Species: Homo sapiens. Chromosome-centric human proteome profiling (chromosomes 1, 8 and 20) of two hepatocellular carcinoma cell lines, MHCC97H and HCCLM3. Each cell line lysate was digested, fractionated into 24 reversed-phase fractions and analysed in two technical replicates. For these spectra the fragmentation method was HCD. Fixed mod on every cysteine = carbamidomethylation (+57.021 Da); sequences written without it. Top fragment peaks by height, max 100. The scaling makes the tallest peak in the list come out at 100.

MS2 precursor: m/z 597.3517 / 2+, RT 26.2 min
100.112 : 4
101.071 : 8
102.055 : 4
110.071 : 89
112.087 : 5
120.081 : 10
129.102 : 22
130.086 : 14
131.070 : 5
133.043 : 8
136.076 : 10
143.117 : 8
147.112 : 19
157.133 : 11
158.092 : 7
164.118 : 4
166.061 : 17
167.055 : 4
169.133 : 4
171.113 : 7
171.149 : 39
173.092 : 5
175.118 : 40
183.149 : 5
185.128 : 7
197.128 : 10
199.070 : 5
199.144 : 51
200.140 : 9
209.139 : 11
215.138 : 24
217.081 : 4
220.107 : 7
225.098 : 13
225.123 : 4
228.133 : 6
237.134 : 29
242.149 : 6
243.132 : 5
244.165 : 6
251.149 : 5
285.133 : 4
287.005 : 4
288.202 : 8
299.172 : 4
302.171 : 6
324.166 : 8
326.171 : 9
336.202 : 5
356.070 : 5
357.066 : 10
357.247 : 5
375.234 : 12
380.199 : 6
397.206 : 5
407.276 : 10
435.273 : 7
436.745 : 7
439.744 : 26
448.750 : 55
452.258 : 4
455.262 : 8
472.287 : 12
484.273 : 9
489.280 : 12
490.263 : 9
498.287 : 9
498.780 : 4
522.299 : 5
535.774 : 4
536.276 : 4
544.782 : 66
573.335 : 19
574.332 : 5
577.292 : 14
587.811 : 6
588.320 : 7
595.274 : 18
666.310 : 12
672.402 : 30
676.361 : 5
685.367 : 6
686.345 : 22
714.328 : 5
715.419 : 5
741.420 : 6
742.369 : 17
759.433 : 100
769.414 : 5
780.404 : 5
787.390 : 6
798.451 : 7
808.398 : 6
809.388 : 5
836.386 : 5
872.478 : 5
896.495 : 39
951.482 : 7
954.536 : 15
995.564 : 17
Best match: VVVHSVTPSLR
P(correct): 99%
Alternative assignments: n/a
Modified residues: none
Share of listed intensity explained: 52%
Bonds covered: 9 of 10
Source protein: Phosphatidylinositol 4-kinase alpha (PI4KA, P42356)
Observed mass: 1192.689 Da
Ion assignments: {"110.071": "imm H", "112.087": "imm R-NH3", "158.092": "y1-NH3", "171.149": "a2", "175.118": "y1", "199.144": "b2", "209.139": "internal VH-CO", "225.098": "internal HS", "237.134": "internal VH", "288.202": "y2", "324.166": "internal VHS", "336.202": "internal VVH", "375.234": "y3", "407.276": "a4", "435.273": "b4", "439.744": "y8-H2O++", "448.750": "y8++", "455.262": "y4-NH3", "472.287": "y4", "489.280": "y9-H2O++", "498.287": "y9++", "522.299": "b5", "573.335": "y5", "672.402": "y6", "741.420": "y7-H2O", "759.433": "y7", "896.495": "y8", "995.564": "y9"}